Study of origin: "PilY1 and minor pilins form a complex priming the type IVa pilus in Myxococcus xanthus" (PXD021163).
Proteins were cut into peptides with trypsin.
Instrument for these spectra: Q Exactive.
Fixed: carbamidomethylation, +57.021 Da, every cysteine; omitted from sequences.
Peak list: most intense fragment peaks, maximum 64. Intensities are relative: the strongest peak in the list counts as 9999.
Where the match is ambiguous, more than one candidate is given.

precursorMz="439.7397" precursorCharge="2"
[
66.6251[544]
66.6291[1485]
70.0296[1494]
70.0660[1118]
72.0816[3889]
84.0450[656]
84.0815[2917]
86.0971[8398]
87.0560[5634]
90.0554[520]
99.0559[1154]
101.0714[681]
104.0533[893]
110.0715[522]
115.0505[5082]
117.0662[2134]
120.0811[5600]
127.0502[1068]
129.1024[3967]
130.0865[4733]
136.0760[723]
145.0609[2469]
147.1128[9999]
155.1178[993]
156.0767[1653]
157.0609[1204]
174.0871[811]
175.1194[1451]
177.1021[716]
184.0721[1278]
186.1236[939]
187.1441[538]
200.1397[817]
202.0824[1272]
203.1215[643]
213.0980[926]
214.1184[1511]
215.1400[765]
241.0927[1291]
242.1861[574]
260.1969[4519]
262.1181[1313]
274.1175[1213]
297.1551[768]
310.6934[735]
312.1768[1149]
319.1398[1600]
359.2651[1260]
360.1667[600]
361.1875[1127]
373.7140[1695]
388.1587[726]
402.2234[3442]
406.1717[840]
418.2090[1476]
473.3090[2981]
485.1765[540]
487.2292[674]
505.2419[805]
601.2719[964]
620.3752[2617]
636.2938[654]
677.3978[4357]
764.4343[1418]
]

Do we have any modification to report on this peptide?
No reportable modification.

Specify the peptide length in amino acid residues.
Residue count: 9.

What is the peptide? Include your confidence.
GGSGFNVLK 0.99

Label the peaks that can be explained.
* 147.1128 = y1
* 86.0971 = imm(L/I)
* 87.0560 = a2
* 120.0811 = imm(F)
* 115.0505 = b2
* 130.0865 = y1-17
* 260.1969 = y2
* 677.3978 = y6
* 129.1024 = y1-18
* 72.0816 = imm(V)
* 402.2234 = y8-18^2
* 473.3090 = y4
* 84.0815 = imm(K-17)
* 620.3752 = y5
* 145.0609 = internal GS
* 117.0662 = internal GS-28
* 373.7140 = y7-18^2
* 319.1398 = internal GFN
* 214.1184 = internal NV
* 418.2090 = internal GFNV
* 764.4343 = y7
* 262.1181 = internal FN
* 241.0927 = b4-18
* 184.0721 = b3-18
* 202.0824 = b3
* 359.2651 = y3
* 361.1875 = internal FNV
* 127.0502 = internal GS-18
* 601.2719 = b7-18
* 186.1236 = internal NV-28
* 406.1717 = b5
* 174.0871 = a3
* 310.6934 = y5^2
* 388.1587 = b5-18
* 242.1861 = y2-18

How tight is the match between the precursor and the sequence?
Calculated m/z: 439.7402; error: -1.0 ppm.